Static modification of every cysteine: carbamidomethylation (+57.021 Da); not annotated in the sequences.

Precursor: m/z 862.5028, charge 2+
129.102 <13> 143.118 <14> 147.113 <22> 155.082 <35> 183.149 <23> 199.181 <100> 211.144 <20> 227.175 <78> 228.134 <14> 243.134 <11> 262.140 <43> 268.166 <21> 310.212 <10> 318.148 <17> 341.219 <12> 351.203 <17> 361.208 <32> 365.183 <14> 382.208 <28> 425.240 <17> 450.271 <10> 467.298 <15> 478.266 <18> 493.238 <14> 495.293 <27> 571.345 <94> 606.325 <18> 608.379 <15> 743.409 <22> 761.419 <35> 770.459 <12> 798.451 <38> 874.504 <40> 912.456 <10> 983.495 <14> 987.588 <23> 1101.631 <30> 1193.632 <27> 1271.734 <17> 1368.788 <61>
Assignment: ILEPGLNLLW(kyn)PIVDK
Confidence: 90%
Other possibilities: none close
Calculated monoisotopic mass: 1722.9920 Da
Share of listed intensity explained: 78%
Observed mass: 1722.991 Da
Order taken from the database: G5-L6, P11-I12
Explained peaks:
129.102 <13> [y(1)-H2O] 143.118 <14> [?] 147.113 <22> [y(1)] 155.082 <35> [int. PG] 183.149 <23> [int. PI-CO] 199.181 <100> [a(2)] 211.144 <20> [int. PI] 227.175 <78> [b(2)] 228.134 <14> [int. LN] 243.134 <11> [int. LE] 262.140 <43> [y(2)] 268.166 <21> [int. PGL] 310.212 <10> [int. PIV] 318.148 <17> [?] 341.219 <12> [int. LNL] 351.203 <17> [?] 361.208 <32> [y(3)] 365.183 <14> [?] 382.208 <28> [int. PGLN] 425.240 <17> [int. PIVD] 450.271 <10> [?] 467.298 <15> [?] 478.266 <18> [?] 493.238 <14> [?] 495.293 <27> [int. PGLNL] 571.345 <94> [y(5)] 606.325 <18> [?] 608.379 <15> [int. PGLNLL] 743.409 <22> [y(6)-H2O] 761.419 <35> [y(6)] 770.459 <12> [?] 798.451 <38> [?] 874.504 <40> [y(7)] 912.456 <10> [?] 983.495 <14> [?] 987.588 <23> [y(8)] 1101.631 <30> [y(9)] 1193.632 <27> [?] 1271.734 <17> [y(11)] 1368.788 <61> [y(12)]

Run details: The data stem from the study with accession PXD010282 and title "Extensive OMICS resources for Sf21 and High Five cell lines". Organisms in this study: Spodoptera frugiperda and Trichoplusia ni. Sample details: strain: Sf21; material: cells; extract: tryptic peptides, high pH reversed-phase prefractionated; method: MaxQuant Andromeda peak list, HCD FTMS. The digestion used trypsin. Multiply charged fragments may be listed at their singly charged m/z, since the data were charge-deconvoluted.